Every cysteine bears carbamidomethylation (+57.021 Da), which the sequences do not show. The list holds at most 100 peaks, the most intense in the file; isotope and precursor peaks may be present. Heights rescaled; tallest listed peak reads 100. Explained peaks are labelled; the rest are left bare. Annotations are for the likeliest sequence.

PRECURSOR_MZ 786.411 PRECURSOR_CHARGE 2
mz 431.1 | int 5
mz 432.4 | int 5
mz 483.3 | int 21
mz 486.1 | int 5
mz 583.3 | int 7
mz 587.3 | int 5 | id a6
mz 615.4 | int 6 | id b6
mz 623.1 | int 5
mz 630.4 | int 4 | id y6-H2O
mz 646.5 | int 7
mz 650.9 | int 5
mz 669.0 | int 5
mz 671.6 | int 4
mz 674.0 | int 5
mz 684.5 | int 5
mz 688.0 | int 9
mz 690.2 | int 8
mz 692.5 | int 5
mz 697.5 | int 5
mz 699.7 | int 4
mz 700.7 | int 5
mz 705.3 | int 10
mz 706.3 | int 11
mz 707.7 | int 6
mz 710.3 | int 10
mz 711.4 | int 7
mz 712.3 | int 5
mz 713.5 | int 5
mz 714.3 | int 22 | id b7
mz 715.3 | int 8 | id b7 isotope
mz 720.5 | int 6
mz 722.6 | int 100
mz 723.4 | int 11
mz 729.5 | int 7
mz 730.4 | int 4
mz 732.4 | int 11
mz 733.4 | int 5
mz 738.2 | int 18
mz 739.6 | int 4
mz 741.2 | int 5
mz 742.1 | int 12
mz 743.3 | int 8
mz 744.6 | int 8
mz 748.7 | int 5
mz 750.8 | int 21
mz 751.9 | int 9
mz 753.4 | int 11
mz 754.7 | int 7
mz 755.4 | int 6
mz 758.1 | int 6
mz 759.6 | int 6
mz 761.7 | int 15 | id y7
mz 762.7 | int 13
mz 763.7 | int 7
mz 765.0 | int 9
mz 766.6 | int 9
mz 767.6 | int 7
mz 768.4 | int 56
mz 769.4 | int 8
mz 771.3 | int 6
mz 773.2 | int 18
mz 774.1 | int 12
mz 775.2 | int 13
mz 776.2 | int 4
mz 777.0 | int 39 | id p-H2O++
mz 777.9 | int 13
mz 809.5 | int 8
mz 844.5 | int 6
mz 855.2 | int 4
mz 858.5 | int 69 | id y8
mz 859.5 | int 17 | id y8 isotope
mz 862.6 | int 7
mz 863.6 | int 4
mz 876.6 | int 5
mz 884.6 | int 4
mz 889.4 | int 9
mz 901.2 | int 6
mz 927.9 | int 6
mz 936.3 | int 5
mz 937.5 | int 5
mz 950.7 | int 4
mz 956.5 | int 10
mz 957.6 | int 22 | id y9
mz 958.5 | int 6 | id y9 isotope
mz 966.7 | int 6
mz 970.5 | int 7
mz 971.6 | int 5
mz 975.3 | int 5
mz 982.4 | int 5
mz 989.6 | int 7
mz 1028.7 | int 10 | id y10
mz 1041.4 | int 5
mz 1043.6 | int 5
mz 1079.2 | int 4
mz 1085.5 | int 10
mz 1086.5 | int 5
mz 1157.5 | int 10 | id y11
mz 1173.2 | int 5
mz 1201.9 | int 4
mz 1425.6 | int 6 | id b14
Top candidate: LSDVEAVPLAEDVSK
Certainty: 98%
PTMs: none
Formula: C68H114N16O26
Theoretical neutral mass: 1570.8090 Da

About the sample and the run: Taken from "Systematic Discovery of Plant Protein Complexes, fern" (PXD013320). Sample: Ceratopteris richardii. Conditions of this sample: run type: fraction series; material: frond extract; extract: native extract, size exclusion chromatography. Cleavage enzyme: trypsin. Note that the instrument was Orbitrap Fusion. Fragment m/z values are accurate only to about 0.5.